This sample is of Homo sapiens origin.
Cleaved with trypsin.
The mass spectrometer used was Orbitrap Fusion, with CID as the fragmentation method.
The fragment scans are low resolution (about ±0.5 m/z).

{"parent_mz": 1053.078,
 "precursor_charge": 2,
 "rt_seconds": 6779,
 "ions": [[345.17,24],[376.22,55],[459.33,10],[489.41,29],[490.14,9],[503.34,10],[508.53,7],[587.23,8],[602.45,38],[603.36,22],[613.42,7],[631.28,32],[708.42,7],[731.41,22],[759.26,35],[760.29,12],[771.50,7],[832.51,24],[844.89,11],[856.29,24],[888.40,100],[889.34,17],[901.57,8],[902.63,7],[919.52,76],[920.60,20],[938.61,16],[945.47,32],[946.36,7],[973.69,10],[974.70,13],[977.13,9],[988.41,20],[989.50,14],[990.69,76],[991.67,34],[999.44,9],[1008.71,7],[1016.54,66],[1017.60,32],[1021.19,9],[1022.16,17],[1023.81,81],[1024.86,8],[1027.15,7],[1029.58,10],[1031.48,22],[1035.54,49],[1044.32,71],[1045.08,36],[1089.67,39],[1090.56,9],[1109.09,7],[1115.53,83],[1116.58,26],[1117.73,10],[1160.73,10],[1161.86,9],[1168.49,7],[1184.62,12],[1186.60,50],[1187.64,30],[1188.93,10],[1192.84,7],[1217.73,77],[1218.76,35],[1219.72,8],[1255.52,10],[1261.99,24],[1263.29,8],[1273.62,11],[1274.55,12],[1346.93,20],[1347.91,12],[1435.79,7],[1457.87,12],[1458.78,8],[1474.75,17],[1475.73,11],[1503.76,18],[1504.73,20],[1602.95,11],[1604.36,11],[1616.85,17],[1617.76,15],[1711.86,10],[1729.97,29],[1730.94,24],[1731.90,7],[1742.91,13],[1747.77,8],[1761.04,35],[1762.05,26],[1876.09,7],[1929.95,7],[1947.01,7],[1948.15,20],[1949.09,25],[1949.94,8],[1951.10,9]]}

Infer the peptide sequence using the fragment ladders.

The uncharged mass of the precursor at m/z 1053.078 (2+) is 2104.141 Da.

y series read C-terminus first; origin at water plus a proton (19.018):
y1 376.22: +357.20 = K(+229.16)
y2 489.41: +113.19 = L/I
y3 602.45: +113.04 = L/I
y5 832.51: +230.06 = a gap, perhaps D + D, or E + T, or M + V
y6 919.52: +87.01 = S
y7 990.69: +71.17 = A
y8 1089.67: +98.98 = V
y9 1160.73: +71.06 = A
y10 1217.73: +57.00 = G
y12 1474.75: +257.02 = a gap, perhaps A + W, or C(+57.02) + P, or E + Q, or R + T
y13 1602.95: +128.20 = Q
y15 1761.04: +158.09 = a gap, perhaps A + S, or G + T
Final y -> MH+: 344.11 = D with the terminal +229.16

Series: b; read from: N-terminus; start: a proton (1.007):
b1 345.17: +344.16 = D with the terminal +229.16
b3 503.34: +158.17 = a gap, perhaps A + S, or G + T
b4 631.28: +127.94 = Q
b5 759.26: +127.98 = Q
b6 888.40: +129.14 = E
b7 945.47: +57.07 = G
b8 1016.54: +71.07 = A
b9 1115.53: +98.99 = V
b10 1186.60: +71.07 = A
b11 1273.62: +87.02 = S
b13 1503.76: +230.14 = a gap, perhaps D + D, or E + T, or M + V
b14 1616.85: +113.09 = L/I
b15 1729.97: +113.12 = L/I
Spacing between the final b ion and MH+ minus water: 357.17 = K(+229.16)

These steps get as far as [TMT6plex]-D[gap 158.17]QQEGAVAS[gap 230.14]LLK[TMT6plex], leaving the gaps open. L = Leu or Ile.

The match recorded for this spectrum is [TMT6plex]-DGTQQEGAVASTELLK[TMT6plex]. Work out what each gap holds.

GT weighs 158.069, for the gap of 158.17.
TE weighs 230.090, for the gap of 230.14.
The whole peptide comes to 2104.142 Da, against 2104.141 measured.

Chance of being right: 99%
Annotated peaks: 345.17 is b1 | 376.22 is y1 | 489.41 is y2 | 503.34 is b3 | 602.45 is y3 | 613.42 is b4-H2O | 631.28 is b4 | 731.41 is y4 or a5 | 759.26 is b5 | 760.29 is b5 M+1 | 832.51 is y5 | 888.40 is b6 | 889.34 is b6 M+1 | 901.57 is y6-H2O | 919.52 is y6 | 920.60 is y6 M+1 | 945.47 is b7 | 946.36 is b7 M+1 | 990.69 is y7 | 991.67 is y7 M+1 | 999.44 is b8-NH3 | 1016.54 is b8 | 1017.60 is b8 M+1 | 1044.32 is prec-H2O^2 | 1089.67 is y8 | 1090.56 is y8 M+1 | 1115.53 is b9 | 1116.58 is b9 M+1 | 1160.73 is y9 | 1161.86 is y9 M+1 | 1168.49 is b10-H2O | 1186.60 is b10 | 1187.64 is b10 M+1 | 1217.73 is y10 | 1218.76 is y10 M+1 | 1255.52 is b11-H2O | 1273.62 is b11 | 1474.75 is y12 | 1475.73 is y12 M+1 | 1503.76 is b13 | 1504.73 is b13 M+1 | 1602.95 is y13 | 1616.85 is b14 | 1617.76 is b14 M+1 | 1711.86 is b15-H2O | 1729.97 is b15 | 1730.94 is b15 M+1 | 1742.91 is y15-H2O | 1761.04 is y15 | 1762.05 is y15 M+1